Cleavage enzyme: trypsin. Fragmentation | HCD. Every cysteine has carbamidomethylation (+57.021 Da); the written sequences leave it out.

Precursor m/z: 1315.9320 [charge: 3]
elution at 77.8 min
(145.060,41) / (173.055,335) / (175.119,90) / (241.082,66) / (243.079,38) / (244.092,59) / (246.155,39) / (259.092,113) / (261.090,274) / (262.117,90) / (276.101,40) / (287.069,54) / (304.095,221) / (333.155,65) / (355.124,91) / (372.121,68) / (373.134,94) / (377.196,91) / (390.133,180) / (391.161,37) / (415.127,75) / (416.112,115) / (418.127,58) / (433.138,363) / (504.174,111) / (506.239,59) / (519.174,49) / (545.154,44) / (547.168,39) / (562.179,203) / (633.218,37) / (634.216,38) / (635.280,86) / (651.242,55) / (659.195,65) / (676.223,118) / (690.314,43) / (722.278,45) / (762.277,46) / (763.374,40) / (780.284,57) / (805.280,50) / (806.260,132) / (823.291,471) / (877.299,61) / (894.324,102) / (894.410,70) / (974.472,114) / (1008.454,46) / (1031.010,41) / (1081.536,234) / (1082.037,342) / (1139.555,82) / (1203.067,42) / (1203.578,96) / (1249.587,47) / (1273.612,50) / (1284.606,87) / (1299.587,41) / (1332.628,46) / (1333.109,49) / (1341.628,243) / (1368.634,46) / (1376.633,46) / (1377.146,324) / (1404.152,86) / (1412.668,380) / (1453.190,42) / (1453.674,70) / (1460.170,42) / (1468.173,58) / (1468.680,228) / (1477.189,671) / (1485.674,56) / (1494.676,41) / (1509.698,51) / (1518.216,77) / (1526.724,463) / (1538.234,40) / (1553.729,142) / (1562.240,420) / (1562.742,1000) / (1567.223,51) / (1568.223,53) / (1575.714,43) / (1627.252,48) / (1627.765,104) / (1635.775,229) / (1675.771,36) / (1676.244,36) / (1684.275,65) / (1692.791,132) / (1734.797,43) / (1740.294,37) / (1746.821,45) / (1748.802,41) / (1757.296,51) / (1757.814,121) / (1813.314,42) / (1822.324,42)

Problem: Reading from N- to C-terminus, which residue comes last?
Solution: Arginine (R).

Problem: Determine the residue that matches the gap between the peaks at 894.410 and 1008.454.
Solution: The distance between the peaks is 114.044, which fits the residue mass of asparagine (N), 114.043.

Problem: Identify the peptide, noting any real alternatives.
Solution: [Carbamyl]-EMEENFAVEAANYQDTIGRLQDEIQNMKEEMAR - secure, 99%

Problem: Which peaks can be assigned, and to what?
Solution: {"1562.742": "y27++ 13C", "1477.189": "y25++", "823.291": "b6", "1526.724": "y26++", "1562.240": "y27++", "1412.668": "y24++", "433.138": "b3", "1082.037": "y18++ 13C", "173.055": "b1", "1377.146": "y23++", "261.090": "int ME", "1341.628": "y22++", "1081.536": "y18++", "1635.775": "y28++", "1468.680": "y25-NH3++", "304.095": "b2", "562.179": "b4", "390.133": "int MEE", "1553.729": "y27-NH3++", "806.260": "b6-NH3", "1692.791": "y29++", "676.223": "b5", "974.472": "y16++", "259.092": "int EE", "504.174": "int MEEN", "1627.765": "y28-NH3++ 13C", "894.324": "b7", "1203.578": "y20++ 13C", "373.134": "int EEN", "355.124": "int EEN-H2O", "377.196": "y3", "175.119": "y1", "262.117": "int NF", "1284.606": "y21++", "1404.152": "y24-NH3++", "635.280": "y5", "1518.216": "y26-NH3++", "415.127": "b3-H2O", "894.410": "y7", "372.121": "int MEE-H2O", "241.082": "int EE-H2O", "333.155": "int NFA", "659.195": "b5-NH3", "1684.275": "y29-NH3++", "877.299": "b7-NH3", "506.239": "y4", "244.092": "int EN", "1468.173": "y25-H2O++", "805.280": "b6-H2O", "1333.109": "y22-NH3++", "1627.252": "y28-NH3++", "1008.454": "y8", "1368.634": "y23-NH3++", "1332.628": "y22-H2O++", "1734.797": "y14", "1203.067": "y20++", "1813.314": "y31-NH3++", "145.060": "a1", "1031.010": "y17++", "1748.802": "y30-NH3++", "763.374": "y6", "276.101": "a2", "246.155": "y2", "243.079": "int ME-H2O", "391.161": "int ENF"}

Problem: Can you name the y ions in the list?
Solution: y1, y2, y3, y4, y5, y6, y7, y8, y14, y16, y17, y18, y20, y21, y22, y23, y24, y25, y26, y27, y28 and y29.

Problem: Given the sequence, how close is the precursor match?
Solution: The calculated value is m/z 1315.9278, and the resulting error is +3.2 ppm.